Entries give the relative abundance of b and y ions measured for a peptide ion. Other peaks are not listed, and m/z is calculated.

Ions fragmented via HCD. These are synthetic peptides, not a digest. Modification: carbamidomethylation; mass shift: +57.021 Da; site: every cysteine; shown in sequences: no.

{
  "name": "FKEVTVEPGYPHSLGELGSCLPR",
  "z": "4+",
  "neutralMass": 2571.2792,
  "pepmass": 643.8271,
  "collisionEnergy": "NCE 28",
  "peakList": [[175.119,60,"y1"],[272.172,258,"y2"],[273.147,109,"y4++"],[276.171,82,"b2"],[303.168,22,"b5++"],[316.663,142,"y5++"],[345.174,90,"y6++"],[352.703,31,"b6++"],[385.256,248,"y3"],[401.716,92,"y7++"],[405.213,75,"b3"],[417.224,145,"b7++"],[494.261,22,"b9++"],[504.282,111,"b4"],[545.286,321,"y4"],[575.793,23,"b10++"],[580.623,449,"y16+++"],[605.329,217,"b5"],[624.319,31,"b11++"],[632.318,286,"y5"],[647.663,28,"b18+++"],[663.335,57,"y12++"],[689.340,699,"y6"],[690.342,242,"y19+++"],[704.398,317,"b6"],[711.862,239,"y13++"],[736.364,29,"b13++"],[792.906,39,"b14++"],[793.393,67,"y14++"],[802.424,141,"y7"],[821.417,61,"b15++"],[821.904,124,"y15++"],[833.440,269,"b7"],[870.430,999,"y16++"],[885.938,470,"b16++"],[934.952,57,"y17++"],[942.481,53,"b17++"],[970.991,57,"b18++"],[988.488,61,"y9"],[1188.604,35,"y11"]]
}

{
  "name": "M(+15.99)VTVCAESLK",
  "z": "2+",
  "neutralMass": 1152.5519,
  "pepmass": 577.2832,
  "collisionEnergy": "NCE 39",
  "peakList": [[147.113,553,"y1"],[247.111,620,"b2"],[260.197,234,"y2"],[347.229,773,"y3"],[348.159,252,"b3"],[354.173,13,"y6++"],[447.227,21,"b4"],[476.271,297,"y4"],[547.309,463,"y5"],[707.339,999,"y6"],[806.408,505,"y7"],[907.455,800,"y8"],[1006.524,85,"y9"]]
}

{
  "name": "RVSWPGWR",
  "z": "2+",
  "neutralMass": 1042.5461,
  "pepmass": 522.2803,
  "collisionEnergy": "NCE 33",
  "peakList": [[175.119,999,"y1"],[256.177,41,"b2"],[258.140,27,"y4++"],[343.209,75,"b3"],[515.273,352,"y4"],[529.288,476,"b4"],[626.341,26,"b5"],[683.362,453,"b6"],[701.352,119,"y5"],[788.384,348,"y6"],[869.442,298,"b7"],[887.452,400,"y7"]]
}

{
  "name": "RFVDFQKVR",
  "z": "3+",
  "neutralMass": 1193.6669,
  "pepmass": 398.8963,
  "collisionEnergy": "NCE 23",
  "peakList": [[175.119,64,"y1"],[201.645,24,"y3++"],[259.640,13,"b4++"],[265.674,28,"y4++"],[274.187,179,"y2"],[304.177,31,"b2"],[333.174,22,"b5++"],[339.208,826,"y5++"],[396.722,27,"y6++"],[402.282,519,"y3"],[403.245,61,"b3"],[510.785,27,"b8++"],[518.272,999,"b4"],[519.790,30,"y8++"],[530.341,180,"y4"],[665.341,198,"b5"],[677.409,29,"y5"],[792.436,15,"y6"],[793.399,84,"b6"],[891.505,5,"y7"]]
}

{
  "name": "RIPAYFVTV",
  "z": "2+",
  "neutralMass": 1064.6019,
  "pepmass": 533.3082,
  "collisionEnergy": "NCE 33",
  "peakList": [[118.086,173,"y1"],[219.134,708,"y2"],[270.192,60,"b2"],[438.282,99,"b4"],[601.346,698,"b5"],[748.414,999,"b6"],[847.482,649,"b7"],[948.530,140,"b8"]]
}

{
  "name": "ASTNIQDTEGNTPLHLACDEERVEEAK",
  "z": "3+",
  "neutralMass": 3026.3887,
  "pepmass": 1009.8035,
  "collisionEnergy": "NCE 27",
  "peakList": [[147.113,47,"y1"],[159.076,48,"b2"],[218.150,113,"y2"],[374.167,280,"b4"],[476.235,31,"y4"],[487.251,333,"b5"],[495.249,70,"y8++"],[615.310,79,"b6"],[632.777,58,"y10++"],[668.296,124,"y11++"],[724.838,65,"y12++"],[730.337,61,"b7"],[793.367,114,"y13++"],[860.447,47,"y7"],[898.436,361,"y15++"],[948.960,115,"y16++"],[960.427,83,"b9"],[989.490,115,"y8"],[1005.981,130,"y17++"],[1017.448,34,"b10"],[1034.492,542,"y18++"],[1099.013,304,"y19++"],[1104.517,34,"y9"],[1149.537,500,"y20++"],[1207.050,832,"y21++"],[1232.539,29,"b12"],[1264.547,46,"y10"],[1271.080,999,"y22++"],[1327.622,247,"y23++"],[1335.584,57,"y11"],[1384.643,77,"y24++"],[1405.630,94,"b25++"],[1441.149,51,"b26++"],[1448.669,31,"y12"],[1585.728,33,"y13"],[1795.864,33,"y15"]]
}

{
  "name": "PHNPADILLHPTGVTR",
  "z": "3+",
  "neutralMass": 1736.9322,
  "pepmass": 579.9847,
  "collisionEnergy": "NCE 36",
  "peakList": [[175.119,141,"y1"],[235.119,791,"b2"],[315.682,38,"y6++"],[349.162,134,"b3"],[384.212,41,"y7++"],[432.257,42,"y4"],[533.304,123,"y5"],[630.357,999,"y6"],[632.279,103,"b6"],[695.396,76,"y13++"],[745.363,107,"b7"],[767.416,422,"y7"],[858.447,75,"b8"],[880.500,256,"y8"],[971.531,30,"b9"],[993.584,174,"y9"],[1106.668,43,"y10"],[1221.695,74,"y11"]]
}